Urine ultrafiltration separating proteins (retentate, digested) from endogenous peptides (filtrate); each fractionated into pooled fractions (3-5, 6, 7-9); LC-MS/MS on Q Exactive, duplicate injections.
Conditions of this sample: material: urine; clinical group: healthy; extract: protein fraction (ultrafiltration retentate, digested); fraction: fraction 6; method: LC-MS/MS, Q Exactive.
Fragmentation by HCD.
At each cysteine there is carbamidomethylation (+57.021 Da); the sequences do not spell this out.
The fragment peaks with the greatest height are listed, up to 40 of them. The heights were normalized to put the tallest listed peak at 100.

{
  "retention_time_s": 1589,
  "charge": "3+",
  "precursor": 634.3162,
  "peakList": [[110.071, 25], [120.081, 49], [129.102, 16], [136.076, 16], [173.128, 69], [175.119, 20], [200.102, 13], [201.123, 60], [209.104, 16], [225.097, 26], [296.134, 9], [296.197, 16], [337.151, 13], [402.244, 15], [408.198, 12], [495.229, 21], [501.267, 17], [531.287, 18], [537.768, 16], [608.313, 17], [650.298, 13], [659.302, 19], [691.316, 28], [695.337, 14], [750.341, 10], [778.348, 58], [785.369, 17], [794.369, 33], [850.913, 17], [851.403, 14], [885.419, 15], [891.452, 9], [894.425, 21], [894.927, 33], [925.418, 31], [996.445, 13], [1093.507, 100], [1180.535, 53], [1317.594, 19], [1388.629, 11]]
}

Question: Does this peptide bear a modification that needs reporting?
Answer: No, nothing to report.

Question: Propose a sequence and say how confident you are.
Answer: LSIAQAHSPAFSCEQVR 99%

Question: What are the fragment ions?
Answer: 175.119 [y1], 402.244 [y3], 531.287 [y4], 691.316 [y5], 778.348 [y6], 925.418 [y7], 996.445 [y8], 1093.507 [y9], 1180.535 [y10], 1317.594 [y11], 659.302 [y11 2+], 1388.629 [y12], 794.369 [y14 2+], 850.913 [y15 2+], 894.425 [y16 2+], 201.123 [b2], 750.341 [b14 2+], 650.298 [y11-H2O 2+], 785.369 [y14-H2O 2+], 885.419 [y16-H2O 2+], 296.197 [b3-H2O], 173.128 [a2], 200.102 [int AQ], 209.104 [int AH], 225.097 [int HS], 296.134 [int AHS], 408.198 [int AQAH], 110.071 [imm H], 120.081 [imm F], 894.927 [y16 2+ M+1]

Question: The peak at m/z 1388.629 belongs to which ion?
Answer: m/z 1388.629 is labelled y12, which refers to the last 12 residues (AHSPAFSCEQVR), charge 1+.

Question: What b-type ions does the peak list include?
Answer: b2 and b14.

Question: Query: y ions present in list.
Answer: y1, y3, y4, y5, y6, y7, y8, y9, y10, y11, y12, y14, y15 and y16.